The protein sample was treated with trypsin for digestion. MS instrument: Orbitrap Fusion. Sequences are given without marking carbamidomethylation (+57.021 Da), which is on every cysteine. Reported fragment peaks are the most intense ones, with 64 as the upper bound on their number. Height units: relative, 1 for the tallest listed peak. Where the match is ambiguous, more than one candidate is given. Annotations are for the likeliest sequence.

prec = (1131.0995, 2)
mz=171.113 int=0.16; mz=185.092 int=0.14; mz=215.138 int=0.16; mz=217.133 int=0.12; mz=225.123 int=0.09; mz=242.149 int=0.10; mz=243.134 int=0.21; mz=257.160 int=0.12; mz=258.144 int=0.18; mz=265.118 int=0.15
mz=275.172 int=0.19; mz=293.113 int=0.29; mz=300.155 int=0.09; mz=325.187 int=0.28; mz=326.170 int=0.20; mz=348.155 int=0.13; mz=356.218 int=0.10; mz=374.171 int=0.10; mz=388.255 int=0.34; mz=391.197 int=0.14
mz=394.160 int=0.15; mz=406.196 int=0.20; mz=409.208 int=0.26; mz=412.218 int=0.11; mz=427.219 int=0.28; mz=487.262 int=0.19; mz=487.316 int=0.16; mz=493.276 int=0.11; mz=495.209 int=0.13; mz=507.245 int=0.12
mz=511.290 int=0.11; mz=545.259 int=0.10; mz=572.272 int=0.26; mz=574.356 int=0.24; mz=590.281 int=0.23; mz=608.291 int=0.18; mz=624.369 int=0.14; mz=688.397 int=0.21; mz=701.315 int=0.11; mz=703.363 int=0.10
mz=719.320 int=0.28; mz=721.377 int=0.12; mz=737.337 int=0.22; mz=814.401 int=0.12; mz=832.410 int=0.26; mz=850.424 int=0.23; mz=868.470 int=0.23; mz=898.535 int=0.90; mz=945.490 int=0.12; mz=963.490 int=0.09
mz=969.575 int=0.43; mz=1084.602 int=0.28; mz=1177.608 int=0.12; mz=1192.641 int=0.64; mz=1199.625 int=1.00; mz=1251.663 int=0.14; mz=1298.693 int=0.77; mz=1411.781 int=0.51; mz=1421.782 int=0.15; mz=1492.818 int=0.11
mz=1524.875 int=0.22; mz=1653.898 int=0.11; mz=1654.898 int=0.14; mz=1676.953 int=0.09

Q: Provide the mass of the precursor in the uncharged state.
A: 2260.184 Da, calculated as (m/z − 1.00728) × 2.

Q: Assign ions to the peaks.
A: 275.172 y2+ +QK; 388.255 y3+ +I; 487.316 y4+ +V; 574.356 y5+ +S; 688.397 y6+ +N; 898.535 y8+ +PL; 969.575 y9+ +A; 1084.602 y10+ +D; 1199.625 y11+ +D; 1298.693 y12+ +V; 1411.781 y13+ +L; 1524.875 y14+ +L; 1653.898 y15+ +E; 243.134 b2+ +EL; 608.291 b5+ +TTY; 737.337 b6+ +E; 850.424 b7+ +L; 963.490 b8+ +L; 1177.608 b10+ +VD; 257.160 y2-H2O+; 258.144 y2-NH3+; 225.123 b2-H2O+; 326.170 b3-H2O+; 427.219 b4-H2O+; 590.281 b5-H2O+; 719.320 b6-H2O+; 832.410 b7-H2O+; 945.490 b8-H2O+; 215.138 a2+; 242.149 int. IQ; 265.118 int. TY; 293.113 int. YE; 325.187 int. PLN; 356.218 int. ELL; 394.160 int. TYE; 406.196 int. YEL; 412.218 int. PLNS; 495.209 int. TTYE; 507.245 int. TYEL; 511.290 int. PLNSV; 624.369 int. PLNSVI; 1654.898 y15+ M+1

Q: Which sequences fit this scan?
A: ELTTYELLVDDAPLNSVIQK
Conf.: 0.99
Other contenders: none in contention
Probably co-isolated: GIETGGPFEFSQADFEALATKPLNPNGLPNTR, 3+, precursor 1130.23. Ions: 171.113 b2+; 300.155 b3+; 487.262 y4+; 1192.641 y11+; 1421.782 y13+; 1492.818 y14+; 1676.953 y16+